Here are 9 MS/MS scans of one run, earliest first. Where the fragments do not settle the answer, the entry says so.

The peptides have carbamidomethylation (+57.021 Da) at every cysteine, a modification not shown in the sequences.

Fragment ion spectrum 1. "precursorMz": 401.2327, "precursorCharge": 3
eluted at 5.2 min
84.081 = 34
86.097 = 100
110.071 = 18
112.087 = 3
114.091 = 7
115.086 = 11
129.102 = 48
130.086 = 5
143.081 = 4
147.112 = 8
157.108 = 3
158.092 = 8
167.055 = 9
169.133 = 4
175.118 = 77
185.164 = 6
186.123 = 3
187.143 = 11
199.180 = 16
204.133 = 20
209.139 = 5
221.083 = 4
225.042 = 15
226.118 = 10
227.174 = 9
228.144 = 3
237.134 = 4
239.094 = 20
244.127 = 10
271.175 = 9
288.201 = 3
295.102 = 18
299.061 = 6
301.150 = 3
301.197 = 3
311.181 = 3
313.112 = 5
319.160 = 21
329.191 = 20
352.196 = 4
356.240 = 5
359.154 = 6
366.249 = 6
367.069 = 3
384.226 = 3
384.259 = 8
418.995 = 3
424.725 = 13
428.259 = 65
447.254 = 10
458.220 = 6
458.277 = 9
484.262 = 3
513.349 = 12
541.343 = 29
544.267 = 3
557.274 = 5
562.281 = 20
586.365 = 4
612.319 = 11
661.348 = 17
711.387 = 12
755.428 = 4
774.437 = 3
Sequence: RATVIVDKN[Deamidated]GK
Estimated confidence: 0.99
PTMs: deamidation on N9
Calculated mass: 1200.6826 Da
Backbone bonds with an ion: 9 of 10
What each peak is:
mz,ion
84.081,Imm-K-NH3
86.097,Imm-L/I
112.087,Imm-R-NH3
129.102,y1-H2O+
130.086,y1-NH3+
147.112,y1+
186.123,y2-H2O+
204.133,y2+
228.144,b2+
244.127,internal DK
271.175,b5++
301.150,y3-H2O+
301.197,a3+
311.181,b3-H2O+
319.160,y3+
329.191,b3+
359.154,internal DKN[Deamidated]
428.259,b4+
447.254,y4+
458.220,internal VDKN[Deamidated]
513.349,a5+
541.343,b5+
544.267,y5-H2O+
562.281,y5+
661.348,y6+
774.437,y7+

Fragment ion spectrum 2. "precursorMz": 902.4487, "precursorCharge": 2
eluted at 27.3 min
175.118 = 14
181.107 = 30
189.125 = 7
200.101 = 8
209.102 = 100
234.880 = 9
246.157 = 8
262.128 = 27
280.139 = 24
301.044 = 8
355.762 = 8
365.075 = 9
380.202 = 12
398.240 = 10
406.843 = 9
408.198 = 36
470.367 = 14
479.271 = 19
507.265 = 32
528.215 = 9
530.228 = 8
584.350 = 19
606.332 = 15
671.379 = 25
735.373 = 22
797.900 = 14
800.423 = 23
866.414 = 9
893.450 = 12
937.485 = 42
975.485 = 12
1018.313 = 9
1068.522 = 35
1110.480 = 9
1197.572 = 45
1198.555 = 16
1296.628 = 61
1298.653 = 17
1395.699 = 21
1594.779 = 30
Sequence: HAAQVVEMHESPAAVAR with an M+1 precursor
Estimated confidence: 0.99
PTMs: none
Calculated mass: 1801.8894 Da
Backbone bonds with an ion: 12 of 16
What each peak is:
mz,ion
175.118,y1+
181.107,a2+
200.101,internal AQ
209.102,b2+
246.157,y2+
262.128,b3-H2O+
280.139,b3+
380.202,a4+
398.240,internal AQVV
408.198,b4+
479.271,a5+
507.265,b5+
584.350,y6+
606.332,b6+
671.379,y7+
735.373,b7+
797.900,y15++
800.423,y8+
866.414,b8+
937.485,y9+
1068.522,y10+
1197.572,y11+
1296.628,y12+
1395.699,y13+
1594.779,y15+

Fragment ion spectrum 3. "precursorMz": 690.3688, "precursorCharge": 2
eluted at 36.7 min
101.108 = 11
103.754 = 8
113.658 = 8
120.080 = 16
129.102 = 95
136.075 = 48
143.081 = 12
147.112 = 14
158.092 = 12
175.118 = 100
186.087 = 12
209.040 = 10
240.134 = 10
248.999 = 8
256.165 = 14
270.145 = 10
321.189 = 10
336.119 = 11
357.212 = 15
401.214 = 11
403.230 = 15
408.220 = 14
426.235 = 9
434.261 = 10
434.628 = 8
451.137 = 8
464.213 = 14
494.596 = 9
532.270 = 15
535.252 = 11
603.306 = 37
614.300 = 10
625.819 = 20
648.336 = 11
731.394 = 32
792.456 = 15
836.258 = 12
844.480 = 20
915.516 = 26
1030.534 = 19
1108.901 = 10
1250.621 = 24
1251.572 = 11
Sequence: KGYDALKAELDR with an M+1 precursor
Estimated confidence: 0.99
PTMs: none
Calculated mass: 1377.7252 Da
Backbone bonds with an ion: 9 of 11
What each peak is:
mz,ion
101.108,a1+
136.075,Imm-Y
158.092,y1-NH3+
175.118,y1+
321.189,a3+
336.119,internal GYD
403.230,y3+
464.213,b4+
532.270,y4+
535.252,b5+
603.306,y5+
625.819,y11++
648.336,b6+
731.394,y6+
844.480,y7+
915.516,y8+
1030.534,y9+
1250.621,y11+

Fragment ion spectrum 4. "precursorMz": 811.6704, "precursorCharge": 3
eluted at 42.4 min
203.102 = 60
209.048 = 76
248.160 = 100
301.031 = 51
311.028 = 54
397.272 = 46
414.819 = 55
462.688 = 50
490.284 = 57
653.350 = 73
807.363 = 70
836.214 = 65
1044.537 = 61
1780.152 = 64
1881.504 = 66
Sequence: KTTTTCNYCGDGCQMYLETK with an M+2 precursor
Estimated confidence: 0.60
Alternative assignments: none of these (0.40)
What each peak is:
mz,ion
248.160,y2+
490.284,y4+
653.350,y5+
807.363,b7+

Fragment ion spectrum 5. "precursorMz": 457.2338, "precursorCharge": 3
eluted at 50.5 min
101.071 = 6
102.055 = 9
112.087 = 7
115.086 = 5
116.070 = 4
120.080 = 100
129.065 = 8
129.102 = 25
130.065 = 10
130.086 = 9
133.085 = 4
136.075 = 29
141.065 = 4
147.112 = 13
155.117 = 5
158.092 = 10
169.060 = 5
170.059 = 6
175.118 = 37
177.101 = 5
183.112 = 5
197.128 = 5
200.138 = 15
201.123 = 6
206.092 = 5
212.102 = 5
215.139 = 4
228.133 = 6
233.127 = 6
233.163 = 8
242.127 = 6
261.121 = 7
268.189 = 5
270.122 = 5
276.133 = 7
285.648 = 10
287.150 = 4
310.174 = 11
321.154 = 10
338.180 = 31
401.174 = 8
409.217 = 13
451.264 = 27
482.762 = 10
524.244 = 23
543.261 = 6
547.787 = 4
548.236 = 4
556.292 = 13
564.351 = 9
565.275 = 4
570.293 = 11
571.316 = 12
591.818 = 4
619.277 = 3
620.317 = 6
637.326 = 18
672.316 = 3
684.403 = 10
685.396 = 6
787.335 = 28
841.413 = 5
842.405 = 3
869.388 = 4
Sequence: EGAFREDLLYR with an M+1 precursor
Estimated confidence: 0.99
PTMs: none
Calculated mass: 1367.6834 Da
Backbone bonds with an ion: 8 of 10
What each peak is:
mz,ion
101.071,internal GA-CO
102.055,a1+
112.087,Imm-R-NH3
120.080,Imm-F
129.065,internal GA
136.075,Imm-Y
158.092,y1-NH3+
169.060,b2-H2O+
175.118,y1+
276.133,internal GAF
321.154,y2-NH3+
338.180,y2+
401.174,internal RED
451.264,y3+
482.762,y7++
543.261,b5-H2O+
547.787,y8-NH3++
556.292,y8++
564.351,y4+
591.818,y9++
620.317,y10++
672.316,b6-H2O+
787.335,b7-H2O+

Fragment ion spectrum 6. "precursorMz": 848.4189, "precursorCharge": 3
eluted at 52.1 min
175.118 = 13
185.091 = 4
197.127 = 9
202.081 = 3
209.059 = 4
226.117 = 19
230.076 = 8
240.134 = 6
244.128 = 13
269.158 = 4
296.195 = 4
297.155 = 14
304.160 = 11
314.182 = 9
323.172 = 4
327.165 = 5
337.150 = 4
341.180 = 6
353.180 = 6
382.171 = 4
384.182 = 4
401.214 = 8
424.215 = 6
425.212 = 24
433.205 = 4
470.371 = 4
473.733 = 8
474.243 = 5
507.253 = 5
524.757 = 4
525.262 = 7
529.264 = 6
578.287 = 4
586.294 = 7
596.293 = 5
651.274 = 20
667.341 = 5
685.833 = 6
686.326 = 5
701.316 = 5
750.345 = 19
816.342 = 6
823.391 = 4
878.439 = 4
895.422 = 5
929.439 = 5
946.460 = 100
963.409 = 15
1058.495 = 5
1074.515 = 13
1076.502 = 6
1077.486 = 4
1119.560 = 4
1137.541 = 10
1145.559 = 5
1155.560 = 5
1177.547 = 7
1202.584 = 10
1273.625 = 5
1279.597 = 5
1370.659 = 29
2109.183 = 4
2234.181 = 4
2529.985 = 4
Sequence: TAAPSPAATQTSAP[Oxidation]AGAQPVVSMEER with an M+2 precursor
Estimated confidence: 0.90
PTMs: oxidation on P14
Calculated mass: 2540.2177 Da
Backbone bonds with an ion: 18 of 25
What each peak is:
mz,ion
175.118,y1+
185.091,internal PS
197.127,internal PV
226.117,b3-H2O+
240.134,internal AAP
244.128,b3+
296.195,internal PVV
297.155,internal AQP
304.160,y2+
323.172,b4-H2O+
327.165,internal AAPS
341.180,b4+
353.180,internal APSP
424.215,internal PSPAA
425.212,y7++
433.205,y3+
473.733,y8++
507.253,b6-H2O+
525.262,b6+
578.287,b7-H2O+
596.293,b7+
651.274,y5+
667.341,b8+
750.345,y6+
823.391,y16++
878.439,b10-H2O+
929.439,y8-NH3+
946.460,y8+
1074.515,y9+
1137.541,b13-H2O+
1145.559,y10+
1155.560,b13+
1202.584,y11+
1273.625,y12+

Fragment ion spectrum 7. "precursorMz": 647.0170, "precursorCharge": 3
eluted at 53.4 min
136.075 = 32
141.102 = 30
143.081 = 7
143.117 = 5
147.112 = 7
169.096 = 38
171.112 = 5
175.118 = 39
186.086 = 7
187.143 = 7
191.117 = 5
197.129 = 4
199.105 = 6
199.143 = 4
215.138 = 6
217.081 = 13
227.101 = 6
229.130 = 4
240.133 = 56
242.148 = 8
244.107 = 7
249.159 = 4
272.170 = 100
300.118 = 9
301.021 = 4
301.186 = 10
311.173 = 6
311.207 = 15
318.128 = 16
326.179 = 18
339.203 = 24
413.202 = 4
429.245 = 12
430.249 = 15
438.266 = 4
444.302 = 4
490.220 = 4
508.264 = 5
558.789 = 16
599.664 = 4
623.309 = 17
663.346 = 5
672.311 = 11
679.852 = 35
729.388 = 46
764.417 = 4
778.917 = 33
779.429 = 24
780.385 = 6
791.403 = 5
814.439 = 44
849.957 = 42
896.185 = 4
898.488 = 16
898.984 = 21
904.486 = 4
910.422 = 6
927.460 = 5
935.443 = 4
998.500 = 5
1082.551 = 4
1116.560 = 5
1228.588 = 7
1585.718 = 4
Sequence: AAPAAVVIETAGGEQELRR with an M+1 precursor
Estimated confidence: 0.99
PTMs: none
Calculated mass: 1937.0330 Da
Backbone bonds with an ion: 11 of 18
What each peak is:
mz,ion
141.102,internal AP-CO
143.081,b2+
143.117,internal AV-CO
169.096,internal AP
171.112,internal AV
175.118,y1+
186.086,internal AGG
199.143,internal VV
240.133,b3+
242.148,internal AAV
311.173,b4+
339.203,internal PAAV
438.266,internal PAAVV
444.302,y3+
508.264,y9++
558.789,y10++
623.309,y11++
679.852,y12++
729.388,y13++
778.917,y14++
814.439,y15++
849.957,y16++
898.488,y17++
898.984,y17++ M+1
927.460,y8-NH3+
998.500,y9-NH3+
1116.560,y10+
1228.588,y11-NH3+

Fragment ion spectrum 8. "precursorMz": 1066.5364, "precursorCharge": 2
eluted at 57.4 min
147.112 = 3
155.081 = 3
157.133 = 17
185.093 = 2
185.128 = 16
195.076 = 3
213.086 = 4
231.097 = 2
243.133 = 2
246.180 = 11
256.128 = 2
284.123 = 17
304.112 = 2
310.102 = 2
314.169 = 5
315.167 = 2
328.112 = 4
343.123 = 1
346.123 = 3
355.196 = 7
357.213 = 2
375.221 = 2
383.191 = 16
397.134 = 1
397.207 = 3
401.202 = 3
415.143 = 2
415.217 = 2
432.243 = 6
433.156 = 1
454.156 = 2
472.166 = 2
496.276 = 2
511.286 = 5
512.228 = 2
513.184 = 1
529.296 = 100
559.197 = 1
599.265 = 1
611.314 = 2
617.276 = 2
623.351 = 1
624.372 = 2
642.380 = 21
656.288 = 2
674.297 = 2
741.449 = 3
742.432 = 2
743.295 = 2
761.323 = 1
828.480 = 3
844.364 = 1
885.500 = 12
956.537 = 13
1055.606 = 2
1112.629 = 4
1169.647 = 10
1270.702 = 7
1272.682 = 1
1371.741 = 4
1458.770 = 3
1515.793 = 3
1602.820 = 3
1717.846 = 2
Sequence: AIETN[Deamidated]SGSTTGGVAGSVLPGEVK
Estimated confidence: 0.99
PTMs: deamidation on N5
Calculated mass: 2131.0645 Da
Backbone bonds with an ion: 21 of 22
What each peak is:
mz,ion
147.112,y1+
155.081,internal PG
157.133,a2+
185.128,b2+
213.086,internal ET-H2O
231.097,internal ET
243.133,internal IE
246.180,y2+
284.123,internal PGE
304.112,internal TN[Deamidated]S
314.169,b3+
315.167,internal TGGV
328.112,internal ETN[Deamidated]-H2O
346.123,internal ETN[Deamidated]
357.213,y3-H2O+
375.221,y3+
383.191,internal PGEV
397.207,b4-H2O+
415.217,b4+
432.243,y4+
433.156,internal ETN[Deamidated]S
511.286,y5-H2O+
512.228,b5-H2O+
529.296,y5+
599.265,b6-H2O+
617.276,b6+
624.372,y6-H2O+
642.380,y6+
656.288,b7-H2O+
674.297,b7+
741.449,y7+
761.323,b8+
828.480,y8+
844.364,b9-H2O+
885.500,y9+
956.537,y10+
1055.606,y11+
1112.629,y12+
1169.647,y13+
1270.702,y14+
1371.741,y15+
1458.770,y16+
1515.793,y17+
1602.820,y18+
1717.846,y19+

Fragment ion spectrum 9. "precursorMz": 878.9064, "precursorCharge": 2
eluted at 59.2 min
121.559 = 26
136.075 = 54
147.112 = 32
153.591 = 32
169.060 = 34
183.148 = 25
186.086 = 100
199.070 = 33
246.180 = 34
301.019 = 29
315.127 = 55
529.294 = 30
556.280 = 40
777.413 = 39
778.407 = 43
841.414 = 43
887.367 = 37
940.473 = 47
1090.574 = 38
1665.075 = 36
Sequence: ANESEADVVGLDYM[Oxidation]VK with an M+1 precursor
Estimated confidence: 0.90
PTMs: oxidation on M14
Calculated mass: 1754.8033 Da
Backbone bonds with an ion: 7 of 15
What each peak is:
mz,ion
136.075,Imm-Y
147.112,y1+
169.060,b2-NH3+
186.086,b2+
246.180,y2+
315.127,b3+
556.280,y4+
777.413,y7-CH4SO+
841.414,y7+
940.473,y8+
1090.574,y10-CH4SO+

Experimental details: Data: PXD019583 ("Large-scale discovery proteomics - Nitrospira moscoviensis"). Sample: Nitrospira moscoviensis. The sample: run type: fraction series; strain: M-1; genome: NZ_CP011801.1; material: cells; medium: NOB mineral salts medium with nitrite; setting: membrane bioreactor, steady state; extract: soluble protein fraction, high pH reversed-phase fractionated; fraction: high pH fraction 3. Proteolysis: trypsin. Which instrument? Q Exactive.